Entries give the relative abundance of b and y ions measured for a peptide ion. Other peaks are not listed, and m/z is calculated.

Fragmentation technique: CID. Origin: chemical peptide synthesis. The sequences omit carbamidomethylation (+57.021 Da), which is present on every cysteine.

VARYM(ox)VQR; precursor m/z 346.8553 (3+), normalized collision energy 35
(171.1128, 5) <b2>
(175.1190, 5) <y1>
(245.6423, 1) <b4^2+>
(303.1775, 7) <y2>
(319.1600, 5) <b5^2+>
(327.2139, 15) <b3>
(356.6760, 2) <y5^2+>
(368.6942, 2) <b6^2+>
(402.2459, 8) <y3>
(432.7234, 2) <b7^2+>
(434.7265, 38) <y6^2+>
(470.2451, 100) <y7^2+>

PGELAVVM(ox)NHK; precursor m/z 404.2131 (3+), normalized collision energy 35
(147.1128, 13) <y1>
(155.0815, 6) <b2>
(273.1287, 9) <y4^2+>
(284.1717, 20) <y2>
(322.6629, 43) <y5^2+>
(372.1971, 44) <y6^2+>
(397.2082, 39) <b4>
(398.2146, 65) <y3>
(468.2453, 72) <b5>
(528.7789, 48) <y9^2+>
(532.7633, 13) <b10^2+>
(545.2501, 50) <y4>
(557.2897, 100) <y10^2+>
(567.3137, 61) <b6>
(644.3185, 48) <y5>
(666.3821, 6) <b7>
(743.3868, 7) <y6>
(814.4240, 4) <y7>

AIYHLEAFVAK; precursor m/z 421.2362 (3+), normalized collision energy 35
(185.1284, 6) <b2>
(539.2900, 100) <y9^2+>
(595.8320, 5) <y10^2+>
(777.4505, 2) <y7>

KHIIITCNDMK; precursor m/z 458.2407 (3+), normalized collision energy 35
(147.1128, 8) <y1>
(197.0938, 1) <y3^2+>
(246.6683, 8) <b4^2+>
(266.1612, 6) <b2>
(278.1533, 50) <y2>
(303.2103, 20) <b5^2+>
(334.1306, 7) <y5^2+>
(353.7342, 7) <b6^2+>
(379.2452, 19) <b3>
(384.6544, 32) <y6^2+>
(393.1802, 6) <y3>
(433.7495, 6) <b7^2+>
(441.1964, 26) <y7^2+>
(490.7709, 13) <b8^2+>
(492.3293, 36) <b4>
(497.7384, 5) <y8^2+>
(507.2231, 12) <y4>
(548.2844, 100) <b9^2+>
(554.2805, 2) <y9^2+>
(605.4133, 29) <b5>
(613.8046, 20) <b10^2+>
(622.8099, 6) <y10^2+>
(667.2538, 29) <y5>
(706.4610, 4) <b6>
(768.3015, 54) <y6>
(881.3856, 7) <y7>

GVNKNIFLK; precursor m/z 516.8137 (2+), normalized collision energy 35
(147.1128, 2) <y1>
(157.0972, 3) <b2>
(260.1969, 16) <y2>
(260.6783, 3) <y4^2+>
(271.1401, 4) <b3>
(381.7473, 4) <y6^2+>
(387.2189, 3) <b7^2+>
(399.2350, 3) <b4>
(407.2653, 23) <y3>
(438.7687, 100) <y7^2+>
(488.3029, 9) <y8^2+>
(520.3494, 1) <y4>
(626.3621, 14) <b6>
(634.3923, 40) <y5>
(762.4872, 18) <y6>
(773.4304, 21) <b7>
(876.5302, 34) <y7>
(886.5145, 31) <b8>

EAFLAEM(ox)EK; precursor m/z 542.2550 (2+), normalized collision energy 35
(201.0870, 4) <b2>
(276.1554, 2) <y2>
(348.1554, 8) <b3>
(368.6809, 4) <y6^2+>
(423.1908, 14) <y3>
(442.2151, 19) <y7^2+>
(461.2395, 6) <b4>
(532.2766, 4) <b5>
(552.2334, 58) <y4>
(623.2705, 100) <y5>
(661.3192, 2) <b6>
(736.3546, 24) <y6>
(883.4230, 11) <y7>
(937.3972, 2) <b8>